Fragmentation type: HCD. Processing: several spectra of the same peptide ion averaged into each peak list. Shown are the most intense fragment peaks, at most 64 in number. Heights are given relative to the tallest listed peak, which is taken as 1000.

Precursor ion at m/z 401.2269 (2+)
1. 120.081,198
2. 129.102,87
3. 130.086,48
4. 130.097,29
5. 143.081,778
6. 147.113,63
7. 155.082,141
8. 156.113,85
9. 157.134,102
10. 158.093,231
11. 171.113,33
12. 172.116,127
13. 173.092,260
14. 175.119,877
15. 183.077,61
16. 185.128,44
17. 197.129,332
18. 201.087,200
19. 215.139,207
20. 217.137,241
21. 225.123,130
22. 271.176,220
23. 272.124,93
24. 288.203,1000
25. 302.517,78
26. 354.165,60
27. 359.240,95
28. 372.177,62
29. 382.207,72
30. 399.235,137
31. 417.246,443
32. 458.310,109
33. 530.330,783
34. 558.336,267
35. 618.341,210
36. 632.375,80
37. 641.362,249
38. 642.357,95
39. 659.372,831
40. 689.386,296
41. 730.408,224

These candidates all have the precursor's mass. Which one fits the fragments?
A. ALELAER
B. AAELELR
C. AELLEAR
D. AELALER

Result: B, AAELELR. Count the b and y ions that match: 3 for A, 8 for B, 3 for C and 4 for D.

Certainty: almost certain
Labelled peaks: 288.203 = y2, 175.119 = y1, 659.372 = y5, 530.330 = y4, 143.081 = b2, 417.246 = y3, 173.092 = AE-CO internal, 641.362 = y5-H2O, 158.093 = y1-NH3, 730.408 = y6, 271.176 = y2-NH3, 201.087 = AE internal, 399.235 = y3-H2O, 642.357 = y5-H2O M+1, 272.124 = b3, 372.177 = ELE internal, 183.077 = AE-H2O internal, 354.165 = ELE-H2O internal